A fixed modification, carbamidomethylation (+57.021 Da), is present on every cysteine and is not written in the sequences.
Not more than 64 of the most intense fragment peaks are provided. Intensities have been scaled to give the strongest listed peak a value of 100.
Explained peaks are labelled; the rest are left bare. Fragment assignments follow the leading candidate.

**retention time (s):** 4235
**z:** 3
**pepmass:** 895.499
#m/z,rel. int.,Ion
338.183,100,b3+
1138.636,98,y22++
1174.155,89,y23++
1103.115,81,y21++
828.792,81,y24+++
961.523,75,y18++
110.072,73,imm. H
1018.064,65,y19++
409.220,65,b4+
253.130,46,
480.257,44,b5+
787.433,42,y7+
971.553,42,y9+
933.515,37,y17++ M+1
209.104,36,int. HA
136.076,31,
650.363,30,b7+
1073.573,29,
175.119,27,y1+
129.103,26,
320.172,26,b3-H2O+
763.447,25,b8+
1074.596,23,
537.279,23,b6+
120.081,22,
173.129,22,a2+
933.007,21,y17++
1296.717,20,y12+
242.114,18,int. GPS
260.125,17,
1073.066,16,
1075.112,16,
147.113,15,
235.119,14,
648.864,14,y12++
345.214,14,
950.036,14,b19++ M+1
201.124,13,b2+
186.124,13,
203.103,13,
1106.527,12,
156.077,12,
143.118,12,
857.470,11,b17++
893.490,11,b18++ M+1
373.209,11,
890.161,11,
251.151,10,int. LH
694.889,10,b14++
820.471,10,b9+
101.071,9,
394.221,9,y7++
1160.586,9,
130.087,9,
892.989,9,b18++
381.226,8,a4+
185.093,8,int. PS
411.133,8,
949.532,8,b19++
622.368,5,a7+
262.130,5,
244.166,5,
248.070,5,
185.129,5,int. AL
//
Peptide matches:
1) SLHAAGLLGPSLRDPLDALPVHHAAR (high)
PTMs: none
Chemical formula: C119H194N38O33
Calculated monoisotopic mass: 2683.4671 Da
Bond coverage: 13 of 25
Neutral mass: 2683.475 Da
Residues the ladder does not order: S1-L2, P10-D14, P15-D17, P20-A25

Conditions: Material from Homo sapiens was analysed. The sample: material: kidney tissue; method: LC-MS/MS, Q Exactive HF. The proteins were cleaved with trypsin. Peptides were fragmented with HCD.